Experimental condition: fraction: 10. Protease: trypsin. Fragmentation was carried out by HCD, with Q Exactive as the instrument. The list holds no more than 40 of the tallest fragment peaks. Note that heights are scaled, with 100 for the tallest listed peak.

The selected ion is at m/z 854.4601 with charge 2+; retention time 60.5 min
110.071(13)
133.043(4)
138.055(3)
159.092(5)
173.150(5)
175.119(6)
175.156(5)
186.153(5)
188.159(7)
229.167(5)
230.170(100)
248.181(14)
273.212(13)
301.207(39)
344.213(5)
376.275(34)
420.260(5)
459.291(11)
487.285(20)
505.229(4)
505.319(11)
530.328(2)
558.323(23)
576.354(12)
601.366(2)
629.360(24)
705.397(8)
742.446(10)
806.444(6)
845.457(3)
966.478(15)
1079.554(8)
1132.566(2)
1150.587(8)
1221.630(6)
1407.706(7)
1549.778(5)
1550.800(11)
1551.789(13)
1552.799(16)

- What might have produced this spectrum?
  (+229.16)-AWAALC(+57.02)TEAEK(+229.16), 99%

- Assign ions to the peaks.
  376.275 [y1], 505.319 [y2], 576.354 [y3], 705.397 [y4], 806.444 [y5], 966.478 [y6], 1079.554 [y7], 1150.587 [y8], 1221.630 [y9], 1407.706 [y10], 301.207 [b1], 487.285 [b2], 558.323 [b3], 629.360 [b4], 742.446 [b5], 1132.566 [b8], 273.212 [a1], 459.291 [a2], 530.328 [a3], 601.366 [a4], 845.457 [prec-H2O 2+], 133.043 [C(cam) immonium], 159.092 [W immonium], 230.170 [whole tag]

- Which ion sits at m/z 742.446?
  m/z 742.446 is assigned as b5, that is, the first 5 residues (AWAAL), charge 1+.